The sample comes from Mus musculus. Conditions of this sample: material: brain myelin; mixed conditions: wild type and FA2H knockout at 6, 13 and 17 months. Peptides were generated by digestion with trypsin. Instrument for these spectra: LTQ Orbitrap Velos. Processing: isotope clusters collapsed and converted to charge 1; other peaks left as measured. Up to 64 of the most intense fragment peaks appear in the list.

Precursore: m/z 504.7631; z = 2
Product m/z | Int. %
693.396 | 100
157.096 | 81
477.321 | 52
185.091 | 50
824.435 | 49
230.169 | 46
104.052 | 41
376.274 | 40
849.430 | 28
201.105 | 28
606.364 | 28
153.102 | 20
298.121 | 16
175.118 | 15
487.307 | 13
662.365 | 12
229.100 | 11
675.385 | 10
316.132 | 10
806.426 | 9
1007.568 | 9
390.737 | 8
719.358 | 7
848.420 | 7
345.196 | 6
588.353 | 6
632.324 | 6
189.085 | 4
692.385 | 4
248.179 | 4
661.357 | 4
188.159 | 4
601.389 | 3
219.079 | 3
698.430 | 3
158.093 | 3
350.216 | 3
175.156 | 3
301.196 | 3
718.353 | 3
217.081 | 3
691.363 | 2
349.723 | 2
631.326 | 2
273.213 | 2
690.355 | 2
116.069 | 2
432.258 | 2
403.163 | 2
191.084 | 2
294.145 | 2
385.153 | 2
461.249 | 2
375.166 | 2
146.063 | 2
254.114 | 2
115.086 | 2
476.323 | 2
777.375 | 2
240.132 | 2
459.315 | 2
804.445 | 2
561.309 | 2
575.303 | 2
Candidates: {"SPMSETK[TMT6plex]": "99%"}
PTMs: a TMT 6/10/11-plex tag on K7
Calculated monoisotopic mass: 1007.5160 Da
Precursor mass error: -4.3 ppm
Matched intensity: 75%
Cleavages seen: 6 of 6
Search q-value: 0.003
From protein: Neuroplastin (Nptn, P97300)
Taxon: Mus musculus
Observed mass: 1007.512 Da
Residues the ladder does not order: none
Marked peaks:
mz,ion
693.396,y4
157.096,a2
477.321,y2
185.091,b2
824.435,y5
230.169,cleaved tag
104.052,M immonium
376.274,y1
201.105,int(PM-CO)
606.364,y3
298.121,b3-H2O
229.100,int(PM)
675.385,y4-H2O
316.132,b3
806.426,y5-H2O
588.353,y3-H2O
189.085,int(SE-CO)
219.079,int(MS)
217.081,int(SE)
403.163,b4
191.084,int(MS-CO)
385.153,b4-H2O
461.249,y6²⁺
375.166,a4
459.315,y2-H2O